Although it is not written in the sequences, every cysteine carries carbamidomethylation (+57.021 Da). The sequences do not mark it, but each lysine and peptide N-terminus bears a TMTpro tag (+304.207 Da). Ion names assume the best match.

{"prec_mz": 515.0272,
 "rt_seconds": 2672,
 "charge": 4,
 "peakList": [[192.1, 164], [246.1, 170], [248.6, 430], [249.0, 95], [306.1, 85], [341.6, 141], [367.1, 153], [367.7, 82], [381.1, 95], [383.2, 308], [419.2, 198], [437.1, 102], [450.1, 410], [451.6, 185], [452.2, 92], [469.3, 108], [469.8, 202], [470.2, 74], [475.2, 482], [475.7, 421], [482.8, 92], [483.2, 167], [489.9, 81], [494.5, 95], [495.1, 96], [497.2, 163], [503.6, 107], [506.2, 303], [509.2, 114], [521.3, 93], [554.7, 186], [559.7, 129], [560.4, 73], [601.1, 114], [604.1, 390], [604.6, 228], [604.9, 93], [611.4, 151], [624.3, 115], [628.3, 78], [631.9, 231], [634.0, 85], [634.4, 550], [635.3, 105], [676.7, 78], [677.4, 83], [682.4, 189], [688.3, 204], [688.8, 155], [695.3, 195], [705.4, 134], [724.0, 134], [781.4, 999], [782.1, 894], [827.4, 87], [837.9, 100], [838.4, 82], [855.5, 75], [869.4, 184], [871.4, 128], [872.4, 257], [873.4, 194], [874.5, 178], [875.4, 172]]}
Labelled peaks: 781.4 [b12 2+], 634.4 [b3], 248.6 [y4 2+], 475.7 [y13 3+], 383.2 [y3], 631.9 [b9 2+], 682.4 [y6], 246.1 [y2], 611.4 [y5], 705.4 [b4], 724.0 [b11 2+], 559.7 [y10 2+], 635.3 [b3 iso1], 837.9 [b13 2+], 827.4 [y15 2+], 676.7 [y12 2+], 628.3 [y11 2+]
Match: VTEAPHHEGIADLHAR
Certainty: 99%
Mods: only the fixed ones
Calculated mass: 2056.0775 Da
Precursor mass error: +1.1 ppm
Matched intensity: 35%
Cleavages seen: 11 of 15
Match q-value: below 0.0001
Species: Streptomyces formicae

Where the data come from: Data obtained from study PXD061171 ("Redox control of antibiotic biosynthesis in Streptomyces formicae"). The specimen is from Streptomyces formicae. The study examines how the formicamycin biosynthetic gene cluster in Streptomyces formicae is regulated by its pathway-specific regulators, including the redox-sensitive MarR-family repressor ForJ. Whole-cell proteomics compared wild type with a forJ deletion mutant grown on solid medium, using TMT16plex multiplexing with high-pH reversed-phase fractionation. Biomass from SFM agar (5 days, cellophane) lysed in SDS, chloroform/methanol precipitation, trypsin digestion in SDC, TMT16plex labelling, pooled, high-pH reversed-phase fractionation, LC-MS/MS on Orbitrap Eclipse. Proteins were subjected to digestion with trypsin. Instrument: Orbitrap Eclipse (fragmentation by CID). Fragment masses are of low resolution, good to about 0.5 m/z.